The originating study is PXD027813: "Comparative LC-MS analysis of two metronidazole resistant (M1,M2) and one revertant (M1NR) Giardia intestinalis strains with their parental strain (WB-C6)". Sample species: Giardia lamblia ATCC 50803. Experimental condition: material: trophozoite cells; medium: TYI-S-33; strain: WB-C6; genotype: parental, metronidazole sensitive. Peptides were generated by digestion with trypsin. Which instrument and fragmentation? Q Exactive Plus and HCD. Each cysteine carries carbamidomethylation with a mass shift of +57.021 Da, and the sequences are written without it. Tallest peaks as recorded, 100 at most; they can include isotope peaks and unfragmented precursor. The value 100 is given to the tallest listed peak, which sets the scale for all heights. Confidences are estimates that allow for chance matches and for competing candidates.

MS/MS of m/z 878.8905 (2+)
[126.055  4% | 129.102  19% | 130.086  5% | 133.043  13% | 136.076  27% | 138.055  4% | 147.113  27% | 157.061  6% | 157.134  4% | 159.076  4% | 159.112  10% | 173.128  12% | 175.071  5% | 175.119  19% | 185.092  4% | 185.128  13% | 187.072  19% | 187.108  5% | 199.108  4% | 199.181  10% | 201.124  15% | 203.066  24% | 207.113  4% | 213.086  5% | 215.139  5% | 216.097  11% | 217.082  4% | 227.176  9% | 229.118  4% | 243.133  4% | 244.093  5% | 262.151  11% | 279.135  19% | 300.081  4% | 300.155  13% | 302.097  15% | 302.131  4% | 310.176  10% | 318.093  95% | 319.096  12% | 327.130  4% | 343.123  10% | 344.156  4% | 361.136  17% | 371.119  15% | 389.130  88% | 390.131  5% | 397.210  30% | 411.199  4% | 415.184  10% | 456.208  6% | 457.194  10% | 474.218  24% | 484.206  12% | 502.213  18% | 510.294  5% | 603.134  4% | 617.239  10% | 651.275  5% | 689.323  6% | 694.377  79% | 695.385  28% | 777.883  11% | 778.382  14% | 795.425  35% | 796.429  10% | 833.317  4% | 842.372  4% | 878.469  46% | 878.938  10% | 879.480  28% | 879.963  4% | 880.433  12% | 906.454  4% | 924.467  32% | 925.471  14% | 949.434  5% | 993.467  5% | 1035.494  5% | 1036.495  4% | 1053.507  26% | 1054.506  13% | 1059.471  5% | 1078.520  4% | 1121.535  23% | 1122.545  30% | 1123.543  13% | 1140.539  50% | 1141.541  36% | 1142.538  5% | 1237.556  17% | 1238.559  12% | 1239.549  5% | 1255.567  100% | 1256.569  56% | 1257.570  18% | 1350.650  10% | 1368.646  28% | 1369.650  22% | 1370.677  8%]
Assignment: SDDALDSEETPSLSYK
Confidence: high
Mods: none | Formula: C73H113N17O33 | Calculated monoisotopic mass: 1755.7687 Da | Error: -1.3 ppm | Explained intensity: 74% | Backbone bonds with an ion: 13 of 15 | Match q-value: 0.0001 | Protein: Uncharacterized protein (GL50803_0016729, A8B7C8) | Organism: Giardia intestinalis | Neutral mass: 1755.766 Da | Stretches of unproven order: S1-D2, P11-S12
Matched peaks:
y1: 147.113
y2: 310.176
y3: 397.210
y4: 510.294
y6: 694.377
y7: 795.425
y8: 924.467
y9: 1053.507
y10: 1140.539
y11: 1255.567
y12: 1368.646
b2: 203.066
b3: 318.093
b4: 389.130
b5: 502.213
b6: 617.239
b8: 833.317
y1-H2O: 129.102
y1-NH3: 130.086
y8-H2O: 906.454
y9-H2O: 1035.494
y11-H2O: 1237.556
y12-H2O: 1350.650
b3-H2O: 300.081
b4-H2O: 371.119
b5-H2O: 484.206
a2: 175.071
a4: 361.136
a5: 474.218
internal AL-CO: 157.134
internal DA-CO: 159.076
internal SL-CO: 173.128
internal PS: 185.092
internal AL: 185.128
internal DA: 187.072
internal TP: 199.108
internal SL: 201.124
internal SE: 217.082
internal LD: 229.118
internal DAL: 300.155
internal DDA: 302.097
internal DDAL: 415.184
internal EETP: 457.194
imm(Y): 136.076
b3 isotope: 319.096
b4 isotope: 390.131
y6 isotope: 695.385
y7 isotope: 796.429
y8 isotope: 925.471
y9-H2O isotope: 1036.495
y9 isotope: 1054.506
y10 isotope: 1141.541
y10 2nd isotope: 1142.538
y11-H2O isotope: 1238.559
y11 isotope: 1256.569
y11 2nd isotope: 1257.570
y12 isotope: 1369.650